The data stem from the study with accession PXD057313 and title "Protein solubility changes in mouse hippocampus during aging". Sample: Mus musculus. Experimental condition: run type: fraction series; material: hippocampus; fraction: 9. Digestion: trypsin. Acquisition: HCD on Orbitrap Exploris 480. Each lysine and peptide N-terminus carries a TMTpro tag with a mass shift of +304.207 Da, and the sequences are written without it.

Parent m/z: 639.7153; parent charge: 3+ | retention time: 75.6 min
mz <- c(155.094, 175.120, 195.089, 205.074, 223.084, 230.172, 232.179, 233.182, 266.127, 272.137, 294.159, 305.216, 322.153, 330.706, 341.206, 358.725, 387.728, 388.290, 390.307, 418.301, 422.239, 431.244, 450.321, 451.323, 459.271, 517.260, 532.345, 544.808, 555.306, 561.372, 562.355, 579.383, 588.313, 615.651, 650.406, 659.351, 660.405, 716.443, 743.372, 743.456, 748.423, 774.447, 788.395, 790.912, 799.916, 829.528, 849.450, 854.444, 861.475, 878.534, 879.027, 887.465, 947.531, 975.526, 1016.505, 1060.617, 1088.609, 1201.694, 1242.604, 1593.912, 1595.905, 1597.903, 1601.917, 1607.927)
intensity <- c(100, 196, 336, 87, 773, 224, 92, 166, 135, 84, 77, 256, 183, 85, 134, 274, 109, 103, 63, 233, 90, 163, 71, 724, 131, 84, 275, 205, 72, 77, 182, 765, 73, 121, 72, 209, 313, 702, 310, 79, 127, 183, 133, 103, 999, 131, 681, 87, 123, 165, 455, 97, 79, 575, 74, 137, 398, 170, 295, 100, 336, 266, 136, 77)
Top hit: LNQNSNLIHQK
Confidence: 99%
Chemical formula: C71[13C]14H143N21[15N]4O24; Matched intensity: 39%; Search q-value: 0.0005; From protein: Cytoplasmic dynein 2 heavy chain 1 (Dync2h1, Q45VK7); Protein positions: 4049-4059; Protein's organism: Mus musculus
Fragment annotation:
whole tag	305.22
y3(2+)	358.73
a1	390.31
b1	418.30
y1	451.32
b2	532.35
y2-18	561.37
y2-17	562.36
y2	579.38
b3	660.41
y3	716.44
b4	774.45
y4	829.53
b5	861.48
a6	947.53
b6	975.53
a7	1060.62
b7	1088.61
b8	1201.69